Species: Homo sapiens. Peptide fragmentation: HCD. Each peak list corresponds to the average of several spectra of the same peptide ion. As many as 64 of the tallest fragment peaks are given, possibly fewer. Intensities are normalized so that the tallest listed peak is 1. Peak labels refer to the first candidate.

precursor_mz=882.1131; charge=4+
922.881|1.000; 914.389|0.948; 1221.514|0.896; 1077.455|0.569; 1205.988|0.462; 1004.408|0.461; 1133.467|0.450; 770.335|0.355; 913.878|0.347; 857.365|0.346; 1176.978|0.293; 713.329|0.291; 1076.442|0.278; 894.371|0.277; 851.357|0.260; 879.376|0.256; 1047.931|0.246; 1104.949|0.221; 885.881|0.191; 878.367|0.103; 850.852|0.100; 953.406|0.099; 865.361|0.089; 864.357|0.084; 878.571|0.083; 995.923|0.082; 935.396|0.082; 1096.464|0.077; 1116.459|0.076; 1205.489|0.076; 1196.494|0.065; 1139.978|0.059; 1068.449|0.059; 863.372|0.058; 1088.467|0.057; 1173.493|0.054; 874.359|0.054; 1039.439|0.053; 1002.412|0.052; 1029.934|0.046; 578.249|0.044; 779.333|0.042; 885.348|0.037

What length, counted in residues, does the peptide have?
The peptide is 41 residues long.

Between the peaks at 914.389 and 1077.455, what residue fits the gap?
Peak-to-peak difference 163.066; matches tyrosine (Y), residue mass 163.063.

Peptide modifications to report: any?
No modification to report.

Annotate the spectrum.
713.33: y7
770.34: y8 +G
857.37: y9 +S
914.39: y10 +G
1077.46: y11 +Y
1221.51: y13 +GS
850.85: y20++
894.37: y21++ +S
922.88: y22++ +G
1004.41: y23++ +Y
1047.93: y24++ +S
1076.44: y25++ +G
1104.95: y26++ +G
1133.47: y27++ +G
1176.98: y28++ +S
1205.49: y29++ +G
935.40: y33+++
1002.41: y36+++ +GSG
779.33: b9
953.41: b11 +SS
1116.46: b12 +Y
1173.49: b13 +G
885.35: y21-H2O++
913.88: y22-H2O++
995.92: y23-NH3++
1039.44: y24-NH3++
1196.49: y29-H2O++
1088.47: a12

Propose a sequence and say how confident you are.
GRGSYGSGGSSYGSGGGSYGSGGGGGGHGSYGSGSSSGGYR
Match probability: 0.99